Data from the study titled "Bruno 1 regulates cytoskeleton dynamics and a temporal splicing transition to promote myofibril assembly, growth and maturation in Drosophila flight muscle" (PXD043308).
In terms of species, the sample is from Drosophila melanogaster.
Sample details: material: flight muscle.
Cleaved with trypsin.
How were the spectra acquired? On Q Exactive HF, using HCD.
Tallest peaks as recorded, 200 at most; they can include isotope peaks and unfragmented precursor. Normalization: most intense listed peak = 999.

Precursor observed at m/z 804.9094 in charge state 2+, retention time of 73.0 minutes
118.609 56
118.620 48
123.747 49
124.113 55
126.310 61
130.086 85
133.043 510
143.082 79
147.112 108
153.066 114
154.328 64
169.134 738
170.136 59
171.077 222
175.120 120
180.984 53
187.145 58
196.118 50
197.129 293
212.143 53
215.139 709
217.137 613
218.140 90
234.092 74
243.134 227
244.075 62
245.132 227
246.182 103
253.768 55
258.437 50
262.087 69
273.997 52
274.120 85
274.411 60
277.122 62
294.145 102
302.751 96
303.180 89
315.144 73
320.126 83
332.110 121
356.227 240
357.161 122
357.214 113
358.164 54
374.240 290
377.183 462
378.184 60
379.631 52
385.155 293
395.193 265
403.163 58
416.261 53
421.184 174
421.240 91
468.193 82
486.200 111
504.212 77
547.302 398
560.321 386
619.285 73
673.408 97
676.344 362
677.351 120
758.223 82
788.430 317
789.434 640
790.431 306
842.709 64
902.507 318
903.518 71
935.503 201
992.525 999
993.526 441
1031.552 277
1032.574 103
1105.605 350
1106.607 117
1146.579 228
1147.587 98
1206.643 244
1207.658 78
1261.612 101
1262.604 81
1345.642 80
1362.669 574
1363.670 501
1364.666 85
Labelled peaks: 147.112 [y1 +K], 246.182 [y2 +V], 374.240 [y3 +Q], 560.321 [y4 +W], 673.408 [y5 +L], 788.430 [y6 +D], 935.503 [y7 +F], 992.525 [y8 +G], 1105.605 [y9 +L], 1206.643 [y10 +T], 243.134 [b2 +EI], 403.163 [b3 +C(+57.02)], 504.212 [b4 +T], 130.086 [y1-NH3], 356.227 [y3-H2O], 357.214 [y3-NH3], 385.155 [b3-H2O], 486.200 [b4-H2O], 1345.642 [b11-H2O], 215.139 [a2], 320.126 [int(GFD)], 133.043 [immonium C(cam)], 993.526 [y8 isotope], 1106.607 [y9 isotope]
Match: EIC(+57.02)TLGFDLWQVK
Confidence in the match: near certain, 99%
Mods: carbamidomethylation on C3 | Formula: C74H113N17O21S | Calculated monoisotopic mass: 1607.8018 Da | Error: +1.5 ppm | Matched intensity: 38% | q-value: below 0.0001 | From protein: Calreticulin (Calr, P29413) | Residues: 310-322